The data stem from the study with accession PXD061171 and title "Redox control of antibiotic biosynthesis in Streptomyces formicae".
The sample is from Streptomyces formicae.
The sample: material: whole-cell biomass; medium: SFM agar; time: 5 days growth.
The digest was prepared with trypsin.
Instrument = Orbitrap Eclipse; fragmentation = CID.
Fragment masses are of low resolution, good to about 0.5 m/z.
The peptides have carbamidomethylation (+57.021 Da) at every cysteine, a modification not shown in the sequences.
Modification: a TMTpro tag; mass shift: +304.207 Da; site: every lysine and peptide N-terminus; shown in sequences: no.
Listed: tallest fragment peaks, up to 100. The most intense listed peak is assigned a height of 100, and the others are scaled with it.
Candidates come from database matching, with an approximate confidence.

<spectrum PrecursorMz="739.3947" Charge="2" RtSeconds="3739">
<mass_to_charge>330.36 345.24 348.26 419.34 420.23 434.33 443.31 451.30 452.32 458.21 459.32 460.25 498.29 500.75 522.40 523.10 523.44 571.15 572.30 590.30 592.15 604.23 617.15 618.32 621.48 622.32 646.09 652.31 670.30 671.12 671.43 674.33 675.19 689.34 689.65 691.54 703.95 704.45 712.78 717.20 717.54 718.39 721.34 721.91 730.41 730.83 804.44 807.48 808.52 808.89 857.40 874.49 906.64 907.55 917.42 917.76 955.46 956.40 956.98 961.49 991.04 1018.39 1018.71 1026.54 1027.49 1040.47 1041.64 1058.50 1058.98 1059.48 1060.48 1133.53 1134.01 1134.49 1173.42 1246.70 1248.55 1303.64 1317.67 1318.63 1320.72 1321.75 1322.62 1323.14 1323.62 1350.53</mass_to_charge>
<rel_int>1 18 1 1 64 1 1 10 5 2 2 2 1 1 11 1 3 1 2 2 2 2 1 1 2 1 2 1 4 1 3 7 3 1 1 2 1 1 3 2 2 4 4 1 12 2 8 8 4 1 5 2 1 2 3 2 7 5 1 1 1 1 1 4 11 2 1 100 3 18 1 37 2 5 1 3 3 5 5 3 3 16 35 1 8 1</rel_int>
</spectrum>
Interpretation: DPSAELTDLGR
How sure: 99%
Alternative assignments: -
PTMs: only the fixed ones
Formula: C56[13C]7H105N15[15N]2O23
Calculated mass: 1476.7745 Da
Precursor mass error: +0.3 ppm
Intensity explained: 51%
Bonds covered: 7 of 10
Taxon: Streptomyces formicae
Neutral mass: 1476.775 Da
Interpreted peaks: 345.24 = y3 | 420.23 = b1 | 604.23 = b3 | 674.33 = y6 | 730.41 = parent-H2O++ | 804.44 = b5 | 857.40 = y8-NH3 | 917.42 = b6 | 1040.47 = y10-H2O | 1041.64 = y10-H2O iso1 | 1058.50 = y10 | 1133.53 = b8 | 1246.70 = b9 | 1303.64 = b10